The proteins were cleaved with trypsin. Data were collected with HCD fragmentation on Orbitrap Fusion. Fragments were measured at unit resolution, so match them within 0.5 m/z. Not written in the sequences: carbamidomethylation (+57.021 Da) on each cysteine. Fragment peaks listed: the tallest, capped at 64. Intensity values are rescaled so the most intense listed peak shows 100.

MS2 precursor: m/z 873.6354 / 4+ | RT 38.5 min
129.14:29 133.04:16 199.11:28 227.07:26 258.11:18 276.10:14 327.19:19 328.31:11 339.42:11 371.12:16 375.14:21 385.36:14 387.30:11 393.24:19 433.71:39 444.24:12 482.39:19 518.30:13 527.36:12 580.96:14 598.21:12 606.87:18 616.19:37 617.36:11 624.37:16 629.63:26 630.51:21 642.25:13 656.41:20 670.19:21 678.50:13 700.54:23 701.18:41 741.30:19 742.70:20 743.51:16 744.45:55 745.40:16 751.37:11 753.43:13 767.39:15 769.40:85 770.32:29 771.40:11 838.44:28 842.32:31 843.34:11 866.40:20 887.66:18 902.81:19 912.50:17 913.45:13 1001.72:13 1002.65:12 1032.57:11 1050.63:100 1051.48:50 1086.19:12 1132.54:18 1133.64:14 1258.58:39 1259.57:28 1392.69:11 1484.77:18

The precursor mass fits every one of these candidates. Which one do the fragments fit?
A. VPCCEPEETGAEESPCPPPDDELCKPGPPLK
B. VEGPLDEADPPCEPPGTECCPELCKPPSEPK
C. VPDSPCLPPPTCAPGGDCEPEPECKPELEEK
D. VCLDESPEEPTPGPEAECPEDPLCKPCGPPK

Option C. The counts of b and y ions that match are 4 for A, 2 for B, 20 for C and 5 for D.

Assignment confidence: confident
Peak labels: {"276.10": "y2 +EK", "518.30": "y4 +LE", "744.45": "y6 +PE", "1032.57": "y8 +CK", "1258.58": "y10 +PE", "1484.77": "y12 +PE", "887.66": "y14++ +CE", "1050.63": "y18++", "1086.19": "y19++ +A", "656.41": "b6", "769.40": "b7 +L", "385.36": "b7++", "866.40": "b8 +P", "433.71": "b8++", "482.39": "b9++ +P", "1392.69": "b13", "129.14": "y1-H2O", "387.30": "y3-H2O", "751.37": "b7-H2O", "838.44": "a8", "745.40": "y6 M+1", "770.32": "b7 M+1", "1259.57": "y10 M+1"}